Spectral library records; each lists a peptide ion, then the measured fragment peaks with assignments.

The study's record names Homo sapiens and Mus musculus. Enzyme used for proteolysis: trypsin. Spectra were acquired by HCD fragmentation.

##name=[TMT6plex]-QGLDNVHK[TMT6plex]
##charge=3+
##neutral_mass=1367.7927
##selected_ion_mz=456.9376
mz	Relative %	annotation
358.228	100	b1
376.275	93	y1
230.170	75	intact tag
513.333	55	y2
757.400	54	b5
643.359	52	b4
257.170	48	y2 2+
110.071	35	Imm-H
429.301	23
415.249	22	b2
330.233	20	a1
344.257	17
528.333	16	b3
367.228	15
248.180	12
856.468	9	b6
343.256	9
489.359	8
500.339	8	a3
156.076	8
828.475	8	a6
386.259	7
301.207	7
740.392	7
729.407	6	a5
414.291	6
136.075	5
604.386	5
523.315	5
175.119	5
173.149	5
306.705	4	y3 2+
567.341	4
675.421	4
606.843	4
495.324	4	y2-H2O
176.159	4
275.171	4
545.358	4
315.259	4
Certainty: almost certain, 99%

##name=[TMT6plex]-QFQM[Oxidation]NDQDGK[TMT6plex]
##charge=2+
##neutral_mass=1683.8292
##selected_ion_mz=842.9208
mz	Relative %	annotation
230.170	100	intact tag
358.228	72	b1
433.297	64	y2
810.920	35	p-CH4SO 2+
330.233	33	a1
633.356	28	b3
676.379	19	y4
505.298	19	b2
477.303	18	a2
415.250	18
775.403	17
651.377	16
1034.569	15
457.296	15
376.275	12	y1
826.450	12
548.325	11	y3
1463.696	11
1188.545	11	b8-CH4SO
247.196	11
988.479	10
1263.619	10	y9-CH4SO
905.440	10	y6
1033.573	10
802.407	10
515.320	9
550.341	9
514.320	9
1526.842	9
605.360	8	a3
188.159	8
821.491	8
945.463	8	b6-CH4SO
486.321	8
768.390	7
624.386	7
167.092	7
463.308	7
1466.713	7
623.386	7
Certainty: almost certain, 99%

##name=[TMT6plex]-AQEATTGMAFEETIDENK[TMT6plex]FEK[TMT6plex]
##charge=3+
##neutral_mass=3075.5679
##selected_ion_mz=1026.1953
mz	Relative %	annotation
230.170	100	intact tag
376.275	46	y1
342.129	33	internal EET-H2O
253.129	32
558.308	28	b3
888.460	27	b7
235.118	26
156.076	23
301.207	22	b1
629.345	20	b4
626.867	20	y6 2+
248.180	18
530.312	16	a3
273.213	16	a1
429.264	15	b2
730.393	15	b5
1367.723	14
652.387	14	y3
360.141	13	internal EET
1090.542	13	b9
505.317	13	y2
1020.503	13	b8 M+1
602.368	12
1019.508	12	b8
1461.224	11
267.097	11
120.081	9	Imm-F
435.729	8
285.109	8
1175.573	8
178.298	7
1452.726	7
723.350	7
994.513	7
688.375	7
110.071	7
601.357	7
173.149	7
1095.590	7
831.433	7	b6
Certainty: almost certain, 99%